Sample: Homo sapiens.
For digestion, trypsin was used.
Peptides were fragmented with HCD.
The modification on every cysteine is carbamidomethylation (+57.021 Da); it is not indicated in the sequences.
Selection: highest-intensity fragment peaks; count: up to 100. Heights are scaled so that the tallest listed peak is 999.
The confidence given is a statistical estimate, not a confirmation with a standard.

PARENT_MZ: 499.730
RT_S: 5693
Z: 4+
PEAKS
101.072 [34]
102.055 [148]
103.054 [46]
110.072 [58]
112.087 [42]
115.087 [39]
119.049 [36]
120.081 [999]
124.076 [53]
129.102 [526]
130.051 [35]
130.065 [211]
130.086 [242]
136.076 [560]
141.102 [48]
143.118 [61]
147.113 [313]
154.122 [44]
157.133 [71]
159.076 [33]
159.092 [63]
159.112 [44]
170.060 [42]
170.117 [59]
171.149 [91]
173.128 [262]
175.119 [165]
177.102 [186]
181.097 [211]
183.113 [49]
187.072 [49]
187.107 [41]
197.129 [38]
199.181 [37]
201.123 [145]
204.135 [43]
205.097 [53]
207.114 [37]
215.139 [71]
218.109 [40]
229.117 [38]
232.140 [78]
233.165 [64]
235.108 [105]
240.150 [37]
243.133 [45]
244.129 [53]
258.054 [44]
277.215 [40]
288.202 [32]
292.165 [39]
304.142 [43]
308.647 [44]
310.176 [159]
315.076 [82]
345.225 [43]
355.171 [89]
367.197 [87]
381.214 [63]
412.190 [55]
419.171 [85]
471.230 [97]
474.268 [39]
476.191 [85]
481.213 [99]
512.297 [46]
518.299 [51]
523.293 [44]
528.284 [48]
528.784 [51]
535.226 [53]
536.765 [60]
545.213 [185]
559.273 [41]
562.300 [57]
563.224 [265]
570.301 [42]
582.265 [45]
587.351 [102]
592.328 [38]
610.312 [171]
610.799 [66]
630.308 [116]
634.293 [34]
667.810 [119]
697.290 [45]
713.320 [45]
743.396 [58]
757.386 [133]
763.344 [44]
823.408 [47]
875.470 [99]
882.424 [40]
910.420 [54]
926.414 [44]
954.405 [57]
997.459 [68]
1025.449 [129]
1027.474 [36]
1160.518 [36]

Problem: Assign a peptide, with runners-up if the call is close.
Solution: RM(ox)DGSVDFYRDWAAYK
How sure: 99%

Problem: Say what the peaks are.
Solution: 112.087 (R-NH3 immonium), 120.081 (F immonium), 129.102 (y1-H2O), 130.086 (y1-NH3), 136.076 (Y immonium), 147.113 (y1), 159.092 (W immonium), 244.129 (GSV internal), 292.165 (y2-H2O), 304.142 (b2), 310.176 (y2), 355.171 (b3-CH4SO), 381.214 (y3), 419.171 (b3), 476.191 (b4), 535.226 (b9-H2O++), 536.765 (y8++), 545.213 (b5-H2O), 563.224 (b5), 582.265 (DFYR internal), 667.810 (y10++), 713.320 (b7-CH4SO)

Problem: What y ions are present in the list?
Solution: y1, y2, y3, y8 and y10.